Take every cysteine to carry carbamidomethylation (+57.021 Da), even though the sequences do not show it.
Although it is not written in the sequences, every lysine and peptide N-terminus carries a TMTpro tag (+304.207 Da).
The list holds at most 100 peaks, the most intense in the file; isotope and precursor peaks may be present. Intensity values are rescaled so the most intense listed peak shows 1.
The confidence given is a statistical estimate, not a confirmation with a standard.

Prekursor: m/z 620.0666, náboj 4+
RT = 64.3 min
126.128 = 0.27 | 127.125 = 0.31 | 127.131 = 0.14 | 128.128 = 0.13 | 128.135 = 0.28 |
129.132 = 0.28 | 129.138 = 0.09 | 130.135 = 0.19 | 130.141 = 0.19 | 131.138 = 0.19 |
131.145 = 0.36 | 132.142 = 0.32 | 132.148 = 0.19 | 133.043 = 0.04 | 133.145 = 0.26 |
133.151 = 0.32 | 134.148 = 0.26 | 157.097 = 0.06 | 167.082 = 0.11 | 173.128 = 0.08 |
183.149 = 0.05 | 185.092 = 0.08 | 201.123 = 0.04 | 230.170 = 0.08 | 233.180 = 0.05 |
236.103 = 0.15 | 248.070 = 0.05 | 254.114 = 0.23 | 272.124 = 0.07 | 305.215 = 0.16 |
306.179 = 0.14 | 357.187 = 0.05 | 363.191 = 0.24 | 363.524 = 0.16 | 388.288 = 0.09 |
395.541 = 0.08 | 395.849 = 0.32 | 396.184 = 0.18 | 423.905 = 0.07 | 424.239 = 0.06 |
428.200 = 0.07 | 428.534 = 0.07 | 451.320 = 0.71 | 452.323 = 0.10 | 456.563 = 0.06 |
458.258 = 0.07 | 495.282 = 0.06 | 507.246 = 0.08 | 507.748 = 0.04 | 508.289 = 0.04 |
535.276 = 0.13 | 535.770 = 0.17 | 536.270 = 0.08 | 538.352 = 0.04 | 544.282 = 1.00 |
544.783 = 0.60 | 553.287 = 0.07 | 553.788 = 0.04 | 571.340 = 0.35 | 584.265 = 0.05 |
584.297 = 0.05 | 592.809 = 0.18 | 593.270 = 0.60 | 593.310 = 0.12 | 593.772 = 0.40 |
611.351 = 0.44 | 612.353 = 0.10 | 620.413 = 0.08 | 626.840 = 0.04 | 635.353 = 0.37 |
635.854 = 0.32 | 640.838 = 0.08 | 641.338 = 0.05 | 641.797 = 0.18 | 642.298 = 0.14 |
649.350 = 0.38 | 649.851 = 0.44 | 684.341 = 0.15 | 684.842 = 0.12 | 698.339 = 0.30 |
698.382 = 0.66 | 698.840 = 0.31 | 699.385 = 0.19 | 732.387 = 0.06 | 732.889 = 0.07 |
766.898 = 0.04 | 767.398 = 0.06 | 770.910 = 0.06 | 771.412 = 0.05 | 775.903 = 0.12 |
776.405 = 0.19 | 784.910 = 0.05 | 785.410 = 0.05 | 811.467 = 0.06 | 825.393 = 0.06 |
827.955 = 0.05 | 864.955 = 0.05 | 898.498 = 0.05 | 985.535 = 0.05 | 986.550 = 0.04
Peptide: RNS(ph)RDGDPLPSSLSCK (99%)
Molecular formula: C87[13C]14H172N27[15N]4O36PS
Calculated mass: 2476.2391 Da
Error: -0.7 ppm
Share of listed intensity explained: 76%
Bonds covered: 10 of 15
Protein match: Diphosphomevalonate decarboxylase (MVD, P53602)
Organism: Homo sapiens
Order not fixed by the main ion series: R1-D5, G6-D7
Peaks accounted for:
- 126.128: reporter
- 127.125: reporter
- 127.131: reporter
- 128.128: reporter
- 128.135: reporter
- 129.132: reporter
- 129.138: reporter
- 130.135: reporter
- 130.141: reporter
- 131.138: reporter
- 131.145: reporter
- 132.142: reporter
- 132.148: reporter
- 133.043: Imm-C(cam)
- 133.145: reporter
- 133.151: reporter
- 134.148: reporter
- 157.097: int. PS-CO
- 167.082: int. PS-H2O
- 173.128: int. SL-CO
- 185.092: int. PS
- 201.123: int. SL
- 248.070: int. SC
- 254.114: int. PSS-H2O
- 272.124: int. PSS
- 305.215: cleaved tag
- 306.179: y2²⁺
- 395.849: b7³⁺
- 396.184: b7³⁺+i
- 428.200: b8³⁺
- 428.534: b8³⁺+i
- 451.320: y1
- 452.323: y1+i
- 458.258: b5-H3PO4²⁺
- 507.246: b5²⁺
- 507.748: b5²⁺+i
- 544.282: b7-H3PO4²⁺
- 544.783: b7-H3PO4²⁺+i
- 584.265: b7-H2O²⁺
- 592.809: b8-H3PO4²⁺
- 593.270: b7²⁺
- 593.310: b8-H3PO4²⁺+i
- 593.772: b7²⁺+i
- 611.351: y2
- 612.353: y2+i
- 641.797: b8²⁺
- 642.298: b8²⁺+i
- 649.350: b9-H3PO4²⁺
- 649.851: b9-H3PO4²⁺+i
- 698.339: b9²⁺
- 698.382: y3
- 698.840: b9²⁺+i
- 699.385: y3+i
- 732.889: y11²⁺
- 784.910: b12-H3PO4²⁺
- 785.410: b12-H3PO4²⁺+i
- 811.467: y4
- 898.498: y5
- 985.535: y6

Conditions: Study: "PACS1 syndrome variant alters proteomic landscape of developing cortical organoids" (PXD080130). Source organism: Homo sapiens. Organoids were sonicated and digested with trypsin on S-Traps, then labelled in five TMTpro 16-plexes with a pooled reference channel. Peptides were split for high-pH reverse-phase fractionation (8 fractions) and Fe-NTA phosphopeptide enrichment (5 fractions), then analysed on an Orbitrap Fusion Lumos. Experimental condition: material: cortical organoids. The protease used was trypsin. Spectra were acquired by HCD fragmentation; the instrument was Orbitrap Fusion Lumos.